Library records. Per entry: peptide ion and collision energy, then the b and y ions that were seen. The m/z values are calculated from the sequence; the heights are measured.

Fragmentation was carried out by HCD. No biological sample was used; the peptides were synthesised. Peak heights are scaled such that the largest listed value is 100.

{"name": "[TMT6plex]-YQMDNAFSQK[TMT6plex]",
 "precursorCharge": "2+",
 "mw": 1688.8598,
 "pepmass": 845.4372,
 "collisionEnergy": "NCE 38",
 "x": [376.276, 393.234, 504.334, 521.292, 591.366, 652.333, 738.435, 767.360, 809.472, 881.402, 923.515, 952.440, 1038.542, 1099.508, 1169.582, 1186.540, 1297.641, 1314.599],
 "i": [84, 99, 38, 86, 74, 26, 43, 100, 26, 57, 46, 45, 18, 26, 19, 14, 13, 6],
 "assignment": ["y1", "b1", "y2", "b2", "y3", "b3", "y4", "b4", "y5", "b5", "y6", "b6", "y7", "b7", "y8", "b8", "y9", "b9"]}

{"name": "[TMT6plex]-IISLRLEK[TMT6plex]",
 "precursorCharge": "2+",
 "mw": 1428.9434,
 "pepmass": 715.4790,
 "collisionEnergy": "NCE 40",
 "x": [343.254, 376.276, 406.781, 456.338, 487.813, 505.318, 543.370, 618.402, 656.454, 812.556, 974.620, 1054.682, 1087.704],
 "i": [55, 100, 7, 30, 7, 12, 19, 16, 9, 12, 12, 16, 31],
 "assignment": ["b1", "y1", "b5++", "b2", "y6++", "y2", "b3", "y3", "b4", "b5", "y6", "b7", "y7"]}

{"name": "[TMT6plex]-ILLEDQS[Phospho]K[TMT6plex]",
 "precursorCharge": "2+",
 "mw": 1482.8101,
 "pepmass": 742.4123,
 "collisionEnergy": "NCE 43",
 "x": [343.254, 376.276, 456.338, 569.422, 698.465, 813.492, 941.551],
 "i": [100, 40, 63, 20, 10, 22, 4],
 "assignment": ["b1", "y1", "b2", "b3", "b4", "b5", "b6"]}

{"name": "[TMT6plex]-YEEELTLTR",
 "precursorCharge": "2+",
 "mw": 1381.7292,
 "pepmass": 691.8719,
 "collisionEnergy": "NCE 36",
 "x": [175.119, 276.167, 389.251, 393.234, 490.298, 522.276, 603.382, 651.319, 732.425, 780.361, 861.468, 893.445, 990.510, 994.493, 1107.577],
 "i": [100, 12, 8, 27, 8, 29, 31, 37, 20, 89, 27, 47, 25, 42, 7],
 "assignment": ["y1", "y2", "y3", "b1", "y4", "b2", "y5", "b3", "y6", "b4", "y7", "b5", "y8", "b6", "b7"]}

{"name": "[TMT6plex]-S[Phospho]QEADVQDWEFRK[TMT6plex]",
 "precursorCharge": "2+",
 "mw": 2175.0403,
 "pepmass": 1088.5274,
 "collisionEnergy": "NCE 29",
 "x": [376.276, 397.169, 532.377, 654.270, 668.864, 679.445, 725.307, 761.896, 808.488, 840.334, 939.402, 994.567, 1109.594, 1182.488, 1237.653, 1336.721, 1451.748, 1522.785, 1779.886],
 "i": [29, 17, 6, 11, 17, 33, 6, 8, 6, 27, 4, 100, 11, 17, 10, 44, 9, 11, 5],
 "assignment": ["y1", "b1", "y2", "b3", "y8++", "y3", "b4", "y10++", "y4", "b5", "b6", "y5", "y6", "b8", "y7", "y8", "y9", "y10", "y12"]}

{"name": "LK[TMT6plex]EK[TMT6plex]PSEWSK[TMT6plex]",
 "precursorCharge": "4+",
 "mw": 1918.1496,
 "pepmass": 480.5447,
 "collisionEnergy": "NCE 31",
 "x": [232.158, 236.178, 300.700, 319.888, 325.197, 352.239, 376.276, 381.250, 424.264, 440.596, 463.308, 471.349, 479.328, 481.761, 486.290, 515.301, 571.371, 600.392, 602.696, 635.892, 649.387, 660.390, 724.911, 728.932, 778.430, 865.462, 962.514],
 "i": [3, 3, 3, 7, 5, 3, 49, 1, 9, 3, 92, 13, 100, 12, 7, 7, 13, 7, 3, 59, 41, 4, 4, 4, 11, 12, 17],
 "assignment": ["y2++", "b2++", "b3++", "b4+++", "y3++", "b5+++", "y1", "b6+++", "b7+++", "y7+++", "y2", "b2", "b4++", "y6++", "b8+++", "b9+++", "b6++", "b3", "y9+++", "b7++", "y3", "y7++", "y8++", "b8++", "y4", "y5", "y6"]}